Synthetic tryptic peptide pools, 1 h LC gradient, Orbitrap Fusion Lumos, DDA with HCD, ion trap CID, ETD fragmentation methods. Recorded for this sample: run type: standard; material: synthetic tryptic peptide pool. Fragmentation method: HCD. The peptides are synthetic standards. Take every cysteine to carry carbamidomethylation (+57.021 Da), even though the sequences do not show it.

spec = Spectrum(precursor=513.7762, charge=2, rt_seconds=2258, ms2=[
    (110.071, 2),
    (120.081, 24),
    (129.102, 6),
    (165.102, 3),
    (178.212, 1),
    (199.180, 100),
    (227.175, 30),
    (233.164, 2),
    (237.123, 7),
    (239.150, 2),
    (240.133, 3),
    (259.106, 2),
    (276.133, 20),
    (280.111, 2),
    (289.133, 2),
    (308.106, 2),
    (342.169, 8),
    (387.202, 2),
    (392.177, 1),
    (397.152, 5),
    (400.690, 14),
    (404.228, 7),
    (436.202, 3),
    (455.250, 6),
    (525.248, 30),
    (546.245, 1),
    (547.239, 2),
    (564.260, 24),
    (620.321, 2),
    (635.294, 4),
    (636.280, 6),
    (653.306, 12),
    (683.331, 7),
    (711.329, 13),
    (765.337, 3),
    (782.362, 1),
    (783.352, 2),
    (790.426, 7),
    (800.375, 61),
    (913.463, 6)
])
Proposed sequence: LIFQKCFA
Estimated confidence: firm
Could also be: none
Mods: only the fixed ones | Molecular formula: C49H75N11O11S | Precursor mass error: +1.0 ppm | Bonds covered: 6 of 7 | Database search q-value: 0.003 | Order not shown by the fragments: F7-A8
Identified fragments: 237.123 y(2), 397.152 y(3), 525.248 y(4), 653.306 y(5), 800.375 y(6), 400.690 y(6)^2, 913.463 y(7), 227.175 b(2), 790.426 b(6), 636.280 y(5)-NH3, 783.352 y(6)-NH3, 392.177 y(6)-NH3^2, 387.202 b(6)-NH3^2, 199.180 a(2), 276.133 internal FQ, 280.111 internal CF-CO, 289.133 internal KC, 308.106 internal CF, 404.228 internal FQK, 436.202 internal KCF, 564.260 internal FQKC, 120.081 immonium F